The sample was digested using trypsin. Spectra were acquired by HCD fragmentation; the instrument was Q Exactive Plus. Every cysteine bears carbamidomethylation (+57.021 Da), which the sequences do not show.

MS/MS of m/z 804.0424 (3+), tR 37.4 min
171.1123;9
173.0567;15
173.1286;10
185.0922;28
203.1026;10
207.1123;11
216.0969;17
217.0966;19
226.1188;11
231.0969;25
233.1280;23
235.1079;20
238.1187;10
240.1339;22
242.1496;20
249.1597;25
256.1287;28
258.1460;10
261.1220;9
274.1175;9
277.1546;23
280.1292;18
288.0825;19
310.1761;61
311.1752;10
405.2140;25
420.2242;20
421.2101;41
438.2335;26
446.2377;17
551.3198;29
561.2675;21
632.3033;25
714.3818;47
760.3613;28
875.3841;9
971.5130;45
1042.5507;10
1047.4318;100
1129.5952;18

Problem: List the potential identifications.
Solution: KGPYDAQDGDFSSAGSIYLQYK
Match probability: 99%

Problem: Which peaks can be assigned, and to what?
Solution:
173.0567,int DG
207.1123,int FS-28
216.0969,int SAG
217.0966,int FS-18
233.1280,int PY-28
235.1079,int FS
240.1339,int GSI-18
242.1496,int LQ
249.1597,int IY-28
258.1460,int GSI
261.1220,int PY
277.1546,int IY
288.0825,int DGD
310.1761,y2
405.2140,int YLQ
420.2242,y3-18
421.2101,y3-17
438.2335,y3
446.2377,b4
551.3198,y4
561.2675,b5
632.3033,b6
714.3818,y5
760.3613,b7
875.3841,b8
971.5130,y8
1042.5507,y9
1047.4318,b10
1129.5952,y10